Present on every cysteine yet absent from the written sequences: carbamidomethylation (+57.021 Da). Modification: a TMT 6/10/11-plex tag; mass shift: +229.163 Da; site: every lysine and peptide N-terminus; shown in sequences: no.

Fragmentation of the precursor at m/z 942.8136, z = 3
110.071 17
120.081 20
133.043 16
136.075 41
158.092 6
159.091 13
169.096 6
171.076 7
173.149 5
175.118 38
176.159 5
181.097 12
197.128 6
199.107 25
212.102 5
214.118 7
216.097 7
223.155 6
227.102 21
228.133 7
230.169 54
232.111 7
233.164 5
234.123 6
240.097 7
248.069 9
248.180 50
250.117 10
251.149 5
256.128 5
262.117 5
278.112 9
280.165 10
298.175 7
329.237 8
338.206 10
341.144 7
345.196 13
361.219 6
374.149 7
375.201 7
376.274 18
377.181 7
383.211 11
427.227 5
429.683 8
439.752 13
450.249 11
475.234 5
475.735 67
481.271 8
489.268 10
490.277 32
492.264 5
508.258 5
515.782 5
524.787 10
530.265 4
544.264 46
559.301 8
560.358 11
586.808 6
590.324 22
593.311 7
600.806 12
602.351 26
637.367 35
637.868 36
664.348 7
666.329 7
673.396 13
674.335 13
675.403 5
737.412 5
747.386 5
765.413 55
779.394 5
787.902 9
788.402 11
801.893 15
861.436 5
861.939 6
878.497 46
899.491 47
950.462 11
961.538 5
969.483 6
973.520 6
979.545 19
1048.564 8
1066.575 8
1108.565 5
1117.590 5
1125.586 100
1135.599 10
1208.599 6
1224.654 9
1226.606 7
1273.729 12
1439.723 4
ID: VCLYLTSCVNYVPEPENSALLR
Match probability: 0.99
Not ruled out: none
Formula: C122[13C]4H201N30[15N]O38S2
Theoretical neutral mass: 2825.4295 Da
Intensity explained: 40%
Cleavages seen: 14 of 21
Protein's organism: Mus musculus
Measured neutral mass: 2825.419 Da
Residues the ladder does not order: V9-N10, P13-E14, P15-E16, N17-L21
Peak assignments: immonium C(cam) = 133.043 | immonium Y = 136.075 | y1-NH3 = 158.092 | y1 = 175.118 | tag ion = 230.169 | b1 = 329.237 | internal-PEN = 341.144 | internal-CVN = 374.149 | internal-VNY = 377.181 | y8++ = 450.249 | b2 = 489.268 | b3 = 602.351 | y6 = 673.396 | b4 = 765.413 | b5 = 878.497 | y8 = 899.491 | b6-H2O = 961.538 | b6 = 979.545 | b7-H2O = 1048.564 | b7 = 1066.575 | y10-NH3 = 1108.565 | y10 = 1125.586 | b8-H2O = 1208.599 | y11 = 1224.654 | b8 = 1226.606 | b10 = 1439.723

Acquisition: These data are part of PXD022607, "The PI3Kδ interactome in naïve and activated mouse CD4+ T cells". Organism(s): Mus musculus. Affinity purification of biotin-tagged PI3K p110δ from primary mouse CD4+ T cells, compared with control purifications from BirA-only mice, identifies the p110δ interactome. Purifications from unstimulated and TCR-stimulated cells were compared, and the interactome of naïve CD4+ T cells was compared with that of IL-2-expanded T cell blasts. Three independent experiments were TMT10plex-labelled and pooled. Sample conditions: material: CD4+ T cell blasts; extract: streptavidin affinity purification; mixed: p110δ-AviTag vs control pull-down, unstimulated vs TCR-stimulated. The digestion used trypsin. For these measurements the instrument was Q Exactive Plus and fragmentation was done by HCD.